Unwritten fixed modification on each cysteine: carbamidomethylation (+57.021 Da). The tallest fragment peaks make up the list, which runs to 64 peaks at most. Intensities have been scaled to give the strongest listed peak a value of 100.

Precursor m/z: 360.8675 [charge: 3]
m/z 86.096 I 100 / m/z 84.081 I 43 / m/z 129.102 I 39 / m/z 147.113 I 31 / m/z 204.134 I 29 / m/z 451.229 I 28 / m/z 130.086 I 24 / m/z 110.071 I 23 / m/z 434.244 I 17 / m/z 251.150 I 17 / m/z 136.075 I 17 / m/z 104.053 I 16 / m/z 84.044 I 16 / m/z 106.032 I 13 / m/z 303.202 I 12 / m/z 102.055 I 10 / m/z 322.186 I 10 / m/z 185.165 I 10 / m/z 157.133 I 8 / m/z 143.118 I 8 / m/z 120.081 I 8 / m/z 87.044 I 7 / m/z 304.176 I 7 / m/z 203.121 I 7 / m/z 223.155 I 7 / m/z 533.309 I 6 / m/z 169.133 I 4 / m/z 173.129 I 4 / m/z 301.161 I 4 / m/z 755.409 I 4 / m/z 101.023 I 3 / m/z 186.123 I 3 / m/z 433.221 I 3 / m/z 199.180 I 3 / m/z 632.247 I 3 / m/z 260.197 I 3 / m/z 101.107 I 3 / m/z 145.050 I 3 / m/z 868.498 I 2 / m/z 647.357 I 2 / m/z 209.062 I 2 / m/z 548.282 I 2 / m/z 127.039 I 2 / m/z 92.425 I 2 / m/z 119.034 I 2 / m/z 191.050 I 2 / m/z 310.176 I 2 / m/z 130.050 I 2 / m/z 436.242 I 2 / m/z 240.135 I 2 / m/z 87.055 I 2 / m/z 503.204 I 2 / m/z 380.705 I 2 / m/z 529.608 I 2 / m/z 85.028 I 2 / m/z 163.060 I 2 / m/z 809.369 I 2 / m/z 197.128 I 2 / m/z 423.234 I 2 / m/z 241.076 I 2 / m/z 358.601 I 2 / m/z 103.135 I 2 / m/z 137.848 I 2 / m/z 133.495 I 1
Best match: HLAEPVMVGK, 0.99
Formula: C48H81N13O13S | Theoretical neutral mass: 1079.5798 Da | Precursor error: +0.8 ppm
Matched peaks:
m/z 86.096 I 100 = L/I immonium / m/z 84.081 I 43 = K-NH3 immonium / m/z 129.102 I 39 = y1-H2O / m/z 147.113 I 31 = y1 / m/z 204.134 I 29 = y2 / m/z 451.229 I 28 = b4 / m/z 130.086 I 24 = y1-NH3 / m/z 110.071 I 23 = H immonium / m/z 434.244 I 17 = y4 / m/z 251.150 I 17 = b2 / m/z 136.075 I 17 = none / m/z 104.053 I 16 = M immonium / m/z 84.044 I 16 = E-H2O immonium / m/z 106.032 I 13 = none / m/z 303.202 I 12 = y3 / m/z 102.055 I 10 = E immonium / m/z 322.186 I 10 = b3 / m/z 185.165 I 10 = none / m/z 157.133 I 8 = none / m/z 143.118 I 8 = none / m/z 120.081 I 8 = none / m/z 87.044 I 7 = none / m/z 304.176 I 7 = b3-H2O / m/z 203.121 I 7 = none / m/z 223.155 I 7 = a2 / m/z 533.309 I 6 = y5 / m/z 169.133 I 4 = internal-PV-CO / m/z 173.129 I 4 = none / m/z 301.161 I 4 = none / m/z 755.409 I 4 = none / m/z 101.023 I 3 = none / m/z 186.123 I 3 = y2-H2O / m/z 433.221 I 3 = b4-H2O / m/z 199.180 I 3 = none / m/z 632.247 I 3 = none / m/z 260.197 I 3 = none / m/z 101.107 I 3 = K immonium / m/z 145.050 I 3 = none / m/z 868.498 I 2 = none / m/z 647.357 I 2 = none / m/z 209.062 I 2 = none / m/z 548.282 I 2 = b5 / m/z 127.039 I 2 = none / m/z 92.425 I 2 = none / m/z 119.034 I 2 = none / m/z 191.050 I 2 = none / m/z 310.176 I 2 = none / m/z 130.050 I 2 = none / m/z 436.242 I 2 = none / m/z 240.135 I 2 = none / m/z 87.055 I 2 = none / m/z 503.204 I 2 = none / m/z 380.705 I 2 = none / m/z 529.608 I 2 = none / m/z 85.028 I 2 = none / m/z 163.060 I 2 = none / m/z 809.369 I 2 = none / m/z 197.128 I 2 = internal-PV / m/z 423.234 I 2 = a4 / m/z 241.076 I 2 = none / m/z 358.601 I 2 = none / m/z 103.135 I 2 = none / m/z 137.848 I 2 = none / m/z 133.495 I 1 = none

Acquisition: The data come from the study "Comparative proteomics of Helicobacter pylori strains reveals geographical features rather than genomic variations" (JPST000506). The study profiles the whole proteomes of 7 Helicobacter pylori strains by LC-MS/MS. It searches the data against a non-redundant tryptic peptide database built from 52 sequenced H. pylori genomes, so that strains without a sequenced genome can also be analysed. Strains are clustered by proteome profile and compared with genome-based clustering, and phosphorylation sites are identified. Sample conditions: organism: Helicobacter pylori. The digest was prepared with trypsin.